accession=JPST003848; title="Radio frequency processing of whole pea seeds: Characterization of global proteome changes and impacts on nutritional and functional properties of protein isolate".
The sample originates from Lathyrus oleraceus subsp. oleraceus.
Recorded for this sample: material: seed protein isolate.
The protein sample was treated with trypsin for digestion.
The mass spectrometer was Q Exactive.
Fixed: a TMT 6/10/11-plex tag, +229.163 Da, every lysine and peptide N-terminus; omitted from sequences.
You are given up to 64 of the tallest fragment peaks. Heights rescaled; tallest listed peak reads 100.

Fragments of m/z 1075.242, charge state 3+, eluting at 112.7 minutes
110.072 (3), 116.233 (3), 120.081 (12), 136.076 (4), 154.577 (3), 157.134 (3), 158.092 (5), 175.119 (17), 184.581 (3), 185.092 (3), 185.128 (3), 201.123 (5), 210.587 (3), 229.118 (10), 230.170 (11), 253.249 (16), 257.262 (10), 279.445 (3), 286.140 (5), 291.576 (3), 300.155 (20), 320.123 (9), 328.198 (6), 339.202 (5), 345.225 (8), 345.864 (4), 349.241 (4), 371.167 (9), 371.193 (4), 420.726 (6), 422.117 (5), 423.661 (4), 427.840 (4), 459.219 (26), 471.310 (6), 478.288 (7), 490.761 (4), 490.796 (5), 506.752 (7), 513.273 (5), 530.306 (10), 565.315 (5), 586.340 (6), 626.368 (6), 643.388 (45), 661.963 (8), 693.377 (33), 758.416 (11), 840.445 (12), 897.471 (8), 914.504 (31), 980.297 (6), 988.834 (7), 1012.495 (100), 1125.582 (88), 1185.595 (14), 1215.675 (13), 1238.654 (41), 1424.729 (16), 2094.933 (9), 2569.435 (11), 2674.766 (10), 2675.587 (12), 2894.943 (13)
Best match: FTSQFGDLIADLAIDATTTVGVDIGQGLR
Chance of being right: 99%
Other contenders: none found
PTMs: only the fixed ones | Formula: C140[13C]4H232N35[15N]O47 | Monoisotopic mass: 3222.6975 Da | Intensity explained: 70% | Source protein: T-complex protein 1 subunit gamma (KIW84_013250, A0A9D5BJK4) | Taxon: Pisum sativum
Assignments:
120.081	imm F
157.134	IA-CO internal
158.092	y1-NH3+
175.119	y1+
185.128	IA internal
201.123	TV internal
229.118	DL internal
230.170	tag ion
286.140	GDL internal
300.155	IAD internal
320.123	FGD internal
328.198	y3-NH3+
345.225	y3+
349.241	a1+
371.193	y7-NH3++
478.288	b2+
513.273	y5-NH3+
530.306	y5+
565.315	b3+
626.368	y6-NH3+
643.388	y6+
693.377	b4+
758.416	y7+
840.445	b5+
897.471	b6+
914.504	y9+
1012.495	b7+
1125.582	b8+
1215.675	y12+
1238.654	b9+
1424.729	b11+